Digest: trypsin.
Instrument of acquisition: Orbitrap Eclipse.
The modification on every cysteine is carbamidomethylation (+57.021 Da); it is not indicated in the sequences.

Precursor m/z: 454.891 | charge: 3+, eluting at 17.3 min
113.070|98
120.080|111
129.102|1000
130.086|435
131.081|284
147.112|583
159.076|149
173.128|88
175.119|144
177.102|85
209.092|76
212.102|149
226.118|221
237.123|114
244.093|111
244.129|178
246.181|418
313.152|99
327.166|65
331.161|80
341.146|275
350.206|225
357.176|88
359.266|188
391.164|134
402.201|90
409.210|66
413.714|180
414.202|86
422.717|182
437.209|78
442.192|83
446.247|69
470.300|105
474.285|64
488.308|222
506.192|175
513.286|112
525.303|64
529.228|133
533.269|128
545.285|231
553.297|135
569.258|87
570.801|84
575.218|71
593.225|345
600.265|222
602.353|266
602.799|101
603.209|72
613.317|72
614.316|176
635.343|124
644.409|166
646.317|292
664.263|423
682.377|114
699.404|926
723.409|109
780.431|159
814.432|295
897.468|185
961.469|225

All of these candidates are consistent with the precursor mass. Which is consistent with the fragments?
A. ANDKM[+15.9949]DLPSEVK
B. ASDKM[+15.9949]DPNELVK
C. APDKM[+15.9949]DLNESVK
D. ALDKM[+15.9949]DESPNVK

Choice B, ASDKM[+15.9949]DPNELVK. Counting the matched b and y ions gives 3 for A, 15 for B, 3 for C and 3 for D.

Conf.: firm, 99%
Fragment matches: 129.10 y1-H2O+; 699.40 y6+; 147.11 y1+; 130.09 y1-NH3+; 664.26 b6+; 246.18 y2+; 814.43 y7+; 646.32 y11++; 131.08 a2+; 341.15 internal-PNE; 602.35 y5+; 545.29 y9++; 961.47 y8+; 350.21 y6++; 600.27 b11-NH3++; 488.31 y4+; 359.27 y3+; 897.47 y8-CH4SO+; 244.13 internal-DK; 614.32 y11-CH4SO++; 506.19 internal-DKM[+15.9949]D; 212.10 internal-PN; 159.08 b2+; 553.30 internal-PNELV; 391.16 internal-DKM[+15.9949]; 682.38 y6-NH3+; 513.29 y9-CH4SO++; 244.09 internal-NE; 470.30 y4-H2O+; 602.80 y10++; 313.15 internal-SDK-H2O; 402.20 b4+; 357.18 internal-NEL; 570.80 y10-CH4SO++; 331.16 internal-SDK